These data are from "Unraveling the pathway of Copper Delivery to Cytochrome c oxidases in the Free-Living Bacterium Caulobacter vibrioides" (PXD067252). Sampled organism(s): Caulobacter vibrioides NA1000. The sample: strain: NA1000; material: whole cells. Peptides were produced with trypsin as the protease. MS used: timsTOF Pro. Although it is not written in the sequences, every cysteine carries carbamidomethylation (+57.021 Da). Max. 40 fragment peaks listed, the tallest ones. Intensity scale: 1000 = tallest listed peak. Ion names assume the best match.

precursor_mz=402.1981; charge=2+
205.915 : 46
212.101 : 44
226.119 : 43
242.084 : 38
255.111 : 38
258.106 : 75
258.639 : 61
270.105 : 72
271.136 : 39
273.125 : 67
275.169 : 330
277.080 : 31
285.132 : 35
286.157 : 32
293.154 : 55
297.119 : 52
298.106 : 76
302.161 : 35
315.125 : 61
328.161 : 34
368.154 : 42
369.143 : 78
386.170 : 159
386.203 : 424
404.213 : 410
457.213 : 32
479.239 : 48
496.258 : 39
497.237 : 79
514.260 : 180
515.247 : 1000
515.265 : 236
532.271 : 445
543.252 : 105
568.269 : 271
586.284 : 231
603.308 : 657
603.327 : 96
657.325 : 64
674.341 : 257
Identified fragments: y3 +GAK at 275.169 | y4 +E at 404.213 | y5 +Q at 532.271 | y6 +A at 603.308 | y6^2 at 302.161 | y7 +A at 674.341 | y4-H2O at 386.203 | y5-H2O at 514.260 | y5-NH3 at 515.247 | y6-NH3 at 586.284 | y6-H2O^2 at 293.154 | y7-NH3 at 657.325 | internal-QE at 258.106
Proposed peptides:
1. EAAQEGAK: confident
Molecular formula: C32H54N10O14
Explained intensity: 68%
Protein match: Universal stress protein family (CCNA_01519, A0A0H3C898)
Location: 68-75